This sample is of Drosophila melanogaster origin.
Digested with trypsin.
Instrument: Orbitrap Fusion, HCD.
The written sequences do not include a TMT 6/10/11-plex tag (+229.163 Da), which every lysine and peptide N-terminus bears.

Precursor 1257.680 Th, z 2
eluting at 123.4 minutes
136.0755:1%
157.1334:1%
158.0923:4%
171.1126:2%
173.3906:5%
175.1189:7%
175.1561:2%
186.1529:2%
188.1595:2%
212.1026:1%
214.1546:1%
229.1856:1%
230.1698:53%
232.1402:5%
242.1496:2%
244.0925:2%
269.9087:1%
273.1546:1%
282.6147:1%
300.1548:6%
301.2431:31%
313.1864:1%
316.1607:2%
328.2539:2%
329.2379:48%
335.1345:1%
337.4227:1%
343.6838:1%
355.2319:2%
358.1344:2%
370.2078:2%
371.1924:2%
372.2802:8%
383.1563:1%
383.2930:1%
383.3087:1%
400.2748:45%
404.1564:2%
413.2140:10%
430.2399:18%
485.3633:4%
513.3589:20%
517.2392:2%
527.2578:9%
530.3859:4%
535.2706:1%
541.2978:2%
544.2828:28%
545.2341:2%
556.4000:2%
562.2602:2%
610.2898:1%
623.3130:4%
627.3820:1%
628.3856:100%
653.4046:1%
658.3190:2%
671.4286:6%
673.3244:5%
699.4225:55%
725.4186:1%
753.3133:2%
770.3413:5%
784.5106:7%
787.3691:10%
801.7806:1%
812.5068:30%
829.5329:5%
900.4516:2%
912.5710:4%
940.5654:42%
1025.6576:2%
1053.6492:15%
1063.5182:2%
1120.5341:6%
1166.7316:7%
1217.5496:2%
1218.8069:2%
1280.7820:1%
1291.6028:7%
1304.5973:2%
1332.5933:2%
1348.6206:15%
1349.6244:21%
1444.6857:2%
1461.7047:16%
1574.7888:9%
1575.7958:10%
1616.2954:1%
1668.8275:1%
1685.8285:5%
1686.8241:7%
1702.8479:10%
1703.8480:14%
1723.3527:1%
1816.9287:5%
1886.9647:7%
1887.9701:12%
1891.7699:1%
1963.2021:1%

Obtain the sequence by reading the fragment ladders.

With m/z 1257.680 and charge 2+, the precursor has a neutral mass of 2513.345 Da.

y ladder, read from the C-terminal end, beginning with water plus a proton (19.018):
y1 175.1189: +156.1011 = R
y2 232.1402: +57.0213 = G
y4 430.2399: +198.0997 = a gap that could be P + T
y5 544.2828: +114.0429 = N
y6 673.3244: +129.0416 = E
y7 787.3691: +114.0447 = N
y8 900.4516: +113.0825 = L/I
y9 1063.5182: +163.0666 = Y
y10 1120.5341: +57.0159 = G
y12 1291.6028: +171.0687 = a gap that could be G + N
y13 1348.6206: +57.0178 = G
y14 1461.7047: +113.0841 = L/I
y15 1574.7888: +113.0841 = L/I
y16 1702.8479: +128.0591 = Q
y18 1886.9647: +184.1168 = a gap that could be A + L/I
Taking the last y ion from MH+ leaves 627.39 = a gap, left open

b series from the N-terminal end, starting value H+ (1.007):
b1 329.2379: +328.2306 = V with the terminal +229.16
b2 400.2748: +71.0369 = A
b3 513.3589: +113.0841 = L/I
b4 628.3856: +115.0267 = D
b5 699.4225: +71.0369 = A
b6 812.5068: +113.0843 = L/I
b7 940.5654: +128.0586 = Q
b8 1053.6492: +113.0838 = L/I
b9 1166.7316: +113.0824 = L/I
b? 1280.7820: +114.0504 = perhaps N, or G + G

Between the cleavages of b 1280.7820 and y 1291.6028, by the precursor mass: 57.02 = G
Between the cleavages of b 1280.7820 and y 1120.5341, by the precursor mass: 114.04 = N

That gives VALDALQLLGGNGYLNEN(198.0997 Da)GR; these steps do not settle the rest. L stands for leucine or isoleucine, which have the same mass.

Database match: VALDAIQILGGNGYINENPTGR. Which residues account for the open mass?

Gap 198.0997 -> PT (198.100)
Whole peptide: calculated 2513.344 Da, measured 2513.345.

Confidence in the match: secure, 99%
Assignments: y1 at 175.1189, y2 at 232.1402, y4 at 430.2399, y5 at 544.2828, y6 at 673.3244, y7 at 787.3691, y8 at 900.4516, y9 at 1063.5182, y10 at 1120.5341, y12 at 1291.6028, y13 at 1348.6206, y14 at 1461.7047, y15 at 1574.7888, y16 at 1702.8479, y18 at 1886.9647, b1 at 329.2379, b2 at 400.2748, b3 at 513.3589, b4 at 628.3856, b5 at 699.4225, b6 at 812.5068, b7 at 940.5654, b8 at 1053.6492, b9 at 1166.7316, b11 at 1280.7820, y1-NH3 at 158.0923, y3-NH3 at 316.1607, y4-NH3 at 413.2140, y5-NH3 at 527.2578, y7-NH3 at 770.3413, y11-NH3 at 1217.5496, y14-NH3 at 1444.6857, y16-NH3 at 1685.8285, a1 at 301.2431, a2 at 372.2802, a3 at 485.3633, a5 at 671.4286, a6 at 784.5106, a7 at 912.5710, a8 at 1025.6576, int. LG at 171.1126, int. NP at 212.1026, int. IQ-CO at 214.1546, int. IQ at 242.1496, int. NE at 244.0925, int. ALD at 300.1548, int. AIQ at 313.1864, int. NGY at 335.1345, int. IQI at 355.2319, int. NEN at 358.1344, int. ALDA at 371.1924, Imm-Y at 136.0755, tag ion at 230.1698, y13+i at 1349.6244, y15+i at 1575.7958, y16-NH3+i at 1686.8241, y16+i at 1703.8480, y18+i at 1887.9701